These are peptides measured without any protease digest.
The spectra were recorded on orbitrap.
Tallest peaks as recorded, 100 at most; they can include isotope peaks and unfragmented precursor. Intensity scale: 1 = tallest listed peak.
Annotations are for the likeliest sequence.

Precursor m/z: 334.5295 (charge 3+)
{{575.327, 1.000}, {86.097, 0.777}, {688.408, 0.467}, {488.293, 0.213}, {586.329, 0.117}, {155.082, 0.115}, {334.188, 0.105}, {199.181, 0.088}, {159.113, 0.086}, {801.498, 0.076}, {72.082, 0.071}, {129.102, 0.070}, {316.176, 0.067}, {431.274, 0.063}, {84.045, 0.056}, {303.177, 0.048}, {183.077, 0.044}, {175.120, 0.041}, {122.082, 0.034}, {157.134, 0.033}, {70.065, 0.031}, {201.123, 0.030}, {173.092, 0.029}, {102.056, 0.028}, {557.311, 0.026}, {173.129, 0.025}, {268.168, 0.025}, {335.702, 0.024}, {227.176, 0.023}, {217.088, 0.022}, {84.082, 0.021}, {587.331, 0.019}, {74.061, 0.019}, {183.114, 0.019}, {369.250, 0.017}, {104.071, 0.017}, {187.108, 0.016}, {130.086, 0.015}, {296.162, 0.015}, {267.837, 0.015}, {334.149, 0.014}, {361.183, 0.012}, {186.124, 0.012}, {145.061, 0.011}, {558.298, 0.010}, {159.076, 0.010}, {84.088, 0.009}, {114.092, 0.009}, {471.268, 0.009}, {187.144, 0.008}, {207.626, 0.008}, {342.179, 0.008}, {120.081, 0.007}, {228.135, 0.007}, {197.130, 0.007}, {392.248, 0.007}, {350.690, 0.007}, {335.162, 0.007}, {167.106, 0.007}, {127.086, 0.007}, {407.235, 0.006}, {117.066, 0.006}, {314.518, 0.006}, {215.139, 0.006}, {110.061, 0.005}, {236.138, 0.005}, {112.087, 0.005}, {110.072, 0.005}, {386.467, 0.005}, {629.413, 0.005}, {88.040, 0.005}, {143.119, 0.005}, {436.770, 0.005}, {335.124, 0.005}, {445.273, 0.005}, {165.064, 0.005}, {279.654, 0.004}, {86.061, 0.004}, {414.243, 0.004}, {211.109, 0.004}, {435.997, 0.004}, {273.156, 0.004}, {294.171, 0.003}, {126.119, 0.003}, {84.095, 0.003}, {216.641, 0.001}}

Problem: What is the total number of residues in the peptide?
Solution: The peptide has 9 residues.

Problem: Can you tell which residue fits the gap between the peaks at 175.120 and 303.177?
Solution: For a gap of 128.057, the match is glutamine (Q), with residue mass 128.059.

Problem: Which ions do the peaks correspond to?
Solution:
- 175.120: y1 +R
- 303.177: y2 +Q
- 431.274: y3 +K
- 488.293: y4 +G
- 575.327: y5 +S
- 688.408: y6 +I
- 801.498: y7 +I
- 267.837: y7³⁺
- 436.770: y8²⁺ +A
- 414.243: b8²⁺
- 207.626: y3-NH3²⁺
- 471.268: y4-NH3
- 236.138: y4-NH3²⁺
- 557.311: y5-H2O
- 558.298: y5-NH3
- 279.654: y5-NH3²⁺
- 392.248: y7-H2O²⁺
- 183.077: b2-H2O
- 296.162: b3-H2O
- 102.056: a1
- 173.092: a2
- 117.066: internal-SG-CO
- 145.061: internal-SG
- 173.129: internal-IS-CO
- 183.114: internal-IS-H2O
- 186.124: internal-GK
- 199.181: internal-II-CO
- 201.123: internal-IS
- 227.176: internal-II
- 273.156: internal-SGK
- 84.045: immonium E-H2O
- 84.082: immonium K-NH3
- 86.097: immonium L/I
- 112.087: immonium R-NH3

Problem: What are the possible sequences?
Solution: EAIISGKQR 99%